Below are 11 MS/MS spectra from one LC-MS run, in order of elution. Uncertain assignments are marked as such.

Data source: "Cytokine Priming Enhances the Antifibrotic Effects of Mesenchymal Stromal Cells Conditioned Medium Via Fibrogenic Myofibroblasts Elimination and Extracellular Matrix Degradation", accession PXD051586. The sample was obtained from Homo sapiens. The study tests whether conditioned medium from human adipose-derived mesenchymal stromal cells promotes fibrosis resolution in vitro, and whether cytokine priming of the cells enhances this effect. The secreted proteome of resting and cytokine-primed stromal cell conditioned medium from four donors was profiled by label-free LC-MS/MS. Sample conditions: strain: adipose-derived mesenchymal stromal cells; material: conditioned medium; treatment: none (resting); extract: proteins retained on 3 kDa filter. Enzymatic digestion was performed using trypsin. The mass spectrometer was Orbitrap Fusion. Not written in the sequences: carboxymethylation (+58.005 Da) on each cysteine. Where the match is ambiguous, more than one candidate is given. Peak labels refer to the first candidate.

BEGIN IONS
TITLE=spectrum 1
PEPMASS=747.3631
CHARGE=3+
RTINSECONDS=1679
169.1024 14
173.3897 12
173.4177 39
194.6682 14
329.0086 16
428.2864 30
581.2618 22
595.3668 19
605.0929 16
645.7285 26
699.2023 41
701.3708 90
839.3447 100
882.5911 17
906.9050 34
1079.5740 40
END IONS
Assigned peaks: 428.2864 is y4 | 1079.5740 is y10 | 701.3708 is y13 2+ | 839.3447 is b7 | 581.2618 is b10 2+ | 906.9050 is b16 2+
Possible identities:
  TCRPEGHPPQPEAPQEPALK	60%

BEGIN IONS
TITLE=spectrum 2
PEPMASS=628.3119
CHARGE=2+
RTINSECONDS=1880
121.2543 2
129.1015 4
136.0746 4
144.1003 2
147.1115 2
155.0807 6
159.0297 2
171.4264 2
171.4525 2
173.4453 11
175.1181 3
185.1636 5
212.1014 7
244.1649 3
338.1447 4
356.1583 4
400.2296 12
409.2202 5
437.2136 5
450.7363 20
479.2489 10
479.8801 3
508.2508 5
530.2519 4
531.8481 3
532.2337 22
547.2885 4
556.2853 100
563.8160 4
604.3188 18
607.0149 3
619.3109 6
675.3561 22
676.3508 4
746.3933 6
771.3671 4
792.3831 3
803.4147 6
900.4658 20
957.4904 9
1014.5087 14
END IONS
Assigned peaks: 175.1181 is y1 | 400.2296 is y4 | 604.3188 is y6 | 675.3561 is y7 | 746.3933 is y8 | 803.4147 is y9 | 900.4658 is y10 | 450.7363 is y10 2+ | 957.4904 is y11 | 479.2489 is y11 2+ | 1014.5087 is y12 | 556.2853 is y13 2+ | 356.1583 is b5 | 338.1447 is b5-H2O | 619.3109 is prec-H2O 2+ | 155.0807 is internal PG | 212.1014 is internal PGG | 437.2136 is internal PGGPGA
Possible identities:
  GSPGGPGAAGFPGAR	99%
Modifications: none

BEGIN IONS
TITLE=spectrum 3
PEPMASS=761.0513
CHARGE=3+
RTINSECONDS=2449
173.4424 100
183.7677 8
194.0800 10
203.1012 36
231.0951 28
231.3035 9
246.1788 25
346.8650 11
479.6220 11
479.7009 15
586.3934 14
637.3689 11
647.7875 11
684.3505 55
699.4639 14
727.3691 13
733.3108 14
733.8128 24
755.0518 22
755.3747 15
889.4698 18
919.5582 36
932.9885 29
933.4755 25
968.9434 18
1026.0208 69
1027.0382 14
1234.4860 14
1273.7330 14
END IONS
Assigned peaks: 246.1788 is y2 | 586.3934 is y6 | 699.4639 is y7 | 919.5582 is y9 | 1273.7330 is y12 | 637.3689 is y12 2+ | 889.4698 is y16 2+ | 932.9885 is y17 2+ | 1026.0208 is y19 2+ | 684.3505 is y19 3+ | 231.0951 is b2 | 1234.4860 is b11 | 968.9434 is b18 2+ | 203.1012 is a2 | 755.0518 is prec-H2O 3+ | 755.3747 is prec-NH3 3+
Possible identities:
  TEGESCKNTPEKGYLAVAVVK	99%
Modifications: only the fixed ones

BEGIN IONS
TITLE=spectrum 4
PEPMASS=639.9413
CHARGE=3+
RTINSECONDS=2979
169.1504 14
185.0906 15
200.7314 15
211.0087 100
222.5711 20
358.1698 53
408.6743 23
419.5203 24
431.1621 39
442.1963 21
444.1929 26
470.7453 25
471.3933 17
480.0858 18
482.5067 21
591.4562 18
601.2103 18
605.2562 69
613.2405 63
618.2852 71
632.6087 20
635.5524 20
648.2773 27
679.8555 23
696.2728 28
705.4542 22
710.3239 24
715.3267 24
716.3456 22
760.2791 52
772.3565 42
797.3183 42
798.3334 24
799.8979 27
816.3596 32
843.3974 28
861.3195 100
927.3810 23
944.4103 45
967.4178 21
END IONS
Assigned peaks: 613.2405 is y4 | 760.2791 is y5 | 861.3195 is y6 | 431.1621 is y6 2+ | 442.1963 is b4 | 605.2562 is b5 | 816.3596 is b7 | 944.4103 is b9 | 696.2728 is y5-CH4SO | 648.2773 is y11-H2O 2+ | 798.3334 is b7-H2O | 927.3810 is b9-NH3
Possible identities:
  TPENYPNAGLTM[Oxidation]NYCR	90%
Modifications: oxidation on M12

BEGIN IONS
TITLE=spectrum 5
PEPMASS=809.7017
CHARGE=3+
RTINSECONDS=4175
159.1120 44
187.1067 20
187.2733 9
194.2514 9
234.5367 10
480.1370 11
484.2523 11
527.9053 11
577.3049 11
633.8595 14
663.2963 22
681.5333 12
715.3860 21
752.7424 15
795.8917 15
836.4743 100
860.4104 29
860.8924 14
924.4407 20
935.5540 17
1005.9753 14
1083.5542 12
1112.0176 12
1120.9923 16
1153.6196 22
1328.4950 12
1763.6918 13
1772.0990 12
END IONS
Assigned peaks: 836.4743 is y8 | 935.5540 is y9 | 1153.6196 is y11 | 577.3049 is y11 2+ | 633.8595 is y12 2+ | 715.3860 is y13 2+ | 795.8917 is y14 2+ | 860.4104 is y15 2+ | 924.4407 is y16 2+ | 1005.9753 is y17 2+ | 1120.9923 is y19 2+ | 187.1067 is b2 | 1112.0176 is y19-H2O 2+ | 1328.4950 is b11-NH3 | 159.1120 is a2
Possible identities:
  SVDDYQECYLAM[Oxidation]VPSHAVVAR	99%
Modifications: oxidation on M12

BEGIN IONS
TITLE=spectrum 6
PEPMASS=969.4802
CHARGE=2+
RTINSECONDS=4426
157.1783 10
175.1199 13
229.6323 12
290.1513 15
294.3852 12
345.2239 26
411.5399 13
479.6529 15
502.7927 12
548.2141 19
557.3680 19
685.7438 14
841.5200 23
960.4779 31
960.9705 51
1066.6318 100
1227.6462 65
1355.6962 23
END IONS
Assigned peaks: 175.1199 is y1 | 345.2239 is y3 | 557.3680 is y5 | 841.5200 is y8 | 1066.6318 is y10 | 1227.6462 is y11 | 1355.6962 is y12 | 960.4779 is prec-H2O 2+ | 960.9705 is prec-NH3 2+
Possible identities:
  QGFSYQCPQGQVIVAVR	90%
Modifications: only the fixed ones

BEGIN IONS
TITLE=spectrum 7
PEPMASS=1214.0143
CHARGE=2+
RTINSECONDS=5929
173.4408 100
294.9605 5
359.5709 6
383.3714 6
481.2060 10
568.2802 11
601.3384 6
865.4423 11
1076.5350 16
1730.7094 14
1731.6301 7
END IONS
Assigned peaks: 568.2802 is y4 | 865.4423 is y7 | 1076.5350 is y9 | 1730.7094 is y15
Possible identities:
  SYLSM[Oxidation]VGSCCTSPNPTVCFLK	60%

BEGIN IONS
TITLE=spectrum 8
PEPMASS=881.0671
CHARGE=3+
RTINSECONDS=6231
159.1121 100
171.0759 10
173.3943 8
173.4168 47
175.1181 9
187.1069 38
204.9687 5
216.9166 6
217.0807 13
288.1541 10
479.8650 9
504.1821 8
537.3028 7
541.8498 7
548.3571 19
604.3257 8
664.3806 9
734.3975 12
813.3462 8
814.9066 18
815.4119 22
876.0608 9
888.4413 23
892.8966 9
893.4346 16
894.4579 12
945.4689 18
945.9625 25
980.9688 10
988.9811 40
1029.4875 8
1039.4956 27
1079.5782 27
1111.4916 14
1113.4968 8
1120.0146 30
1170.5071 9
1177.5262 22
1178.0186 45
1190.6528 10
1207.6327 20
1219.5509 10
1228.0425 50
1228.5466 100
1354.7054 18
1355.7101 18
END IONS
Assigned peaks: 175.1181 is y1 | 548.3571 is y4 | 1079.5782 is y9 | 1207.6327 is y10 | 604.3257 is y10 2+ | 1354.7054 is y11 | 734.3975 is y12 2+ | 814.9066 is y13 2+ | 888.4413 is y14 2+ | 945.4689 is y15 2+ | 988.9811 is y16 2+ | 1039.4956 is y17 2+ | 1120.0146 is y18 2+ | 1177.5262 is y19 2+ | 1228.0425 is y20 2+ | 187.1069 is b2 | 288.1541 is b3 | 1111.4916 is y18-NH3 2+ | 159.1121 is a2 | 217.0807 is internal TD | 815.4119 is y13 2+ iso1 | 945.9625 is y15 2+ iso1 | 1178.0186 is y19 2+ iso1 | 1228.5466 is y20 2+ iso1 | 1355.7101 is y11 iso1
Possible identities:
  SVTDCTSNFCLFQSNSKDLLFR	99%
Modifications: only the fixed ones

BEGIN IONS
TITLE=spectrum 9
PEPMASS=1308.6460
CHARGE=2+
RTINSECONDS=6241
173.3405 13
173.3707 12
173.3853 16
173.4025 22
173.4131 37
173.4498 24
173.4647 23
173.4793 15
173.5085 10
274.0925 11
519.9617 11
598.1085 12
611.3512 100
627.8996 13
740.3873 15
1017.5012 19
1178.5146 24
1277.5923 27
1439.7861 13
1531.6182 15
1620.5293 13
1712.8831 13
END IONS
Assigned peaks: 611.3512 is y6 | 740.3873 is y7 | 1017.5012 is y9 | 1178.5146 is y10 | 1277.5923 is y11
Possible identities:
  LQGVEETNIELLVCNYEPPGNVK	60%

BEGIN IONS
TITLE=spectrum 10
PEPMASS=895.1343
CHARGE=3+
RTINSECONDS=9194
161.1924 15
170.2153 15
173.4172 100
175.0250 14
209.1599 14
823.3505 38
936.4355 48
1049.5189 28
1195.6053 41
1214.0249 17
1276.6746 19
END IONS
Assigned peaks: 823.3505 is y7 | 936.4355 is y8 | 1049.5189 is y9 | 1195.6053 is b10
Possible identities:
  DLLLHEPYVDLVNLLLTCGEEVK	60%

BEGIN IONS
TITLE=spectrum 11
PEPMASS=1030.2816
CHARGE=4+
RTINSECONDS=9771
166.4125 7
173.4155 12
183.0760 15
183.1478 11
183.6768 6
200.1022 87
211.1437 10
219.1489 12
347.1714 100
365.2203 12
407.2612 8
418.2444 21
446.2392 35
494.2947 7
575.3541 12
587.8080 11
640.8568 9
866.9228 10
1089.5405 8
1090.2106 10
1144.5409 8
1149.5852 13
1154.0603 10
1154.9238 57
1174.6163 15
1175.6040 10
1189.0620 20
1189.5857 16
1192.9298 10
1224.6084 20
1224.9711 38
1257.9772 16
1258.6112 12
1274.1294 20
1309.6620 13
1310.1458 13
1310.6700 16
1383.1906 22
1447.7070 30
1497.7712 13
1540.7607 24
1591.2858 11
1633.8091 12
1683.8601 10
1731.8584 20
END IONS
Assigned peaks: 1174.6163 is y10 | 587.8080 is y10 2+ | 1224.6084 is y22 2+ | 1274.1294 is y23 2+ | 1309.6620 is y24 2+ | 1383.1906 is y25 2+ | 1447.7070 is y26 2+ | 1540.7607 is y28 2+ | 1633.8091 is y30 2+ | 1089.5405 is y30 3+ | 1731.8584 is y32 2+ | 1154.9238 is y32 3+ | 1224.9711 is y34 3+ | 200.1022 is b2 | 347.1714 is b3 | 446.2392 is b4 | 1257.9772 is b35 3+ | 1144.5409 is y20-H2O 2+ | 183.0760 is b2-NH3 | 418.2444 is a4 | 183.1478 is internal PL-CO | 211.1437 is internal PL | 494.2947 is internal PLPVS
Possible identities:
  AQFVPLPVSVSVEFAVAATDCIAKEVVDPTKCNLLAEK	90%
Modifications: only the fixed ones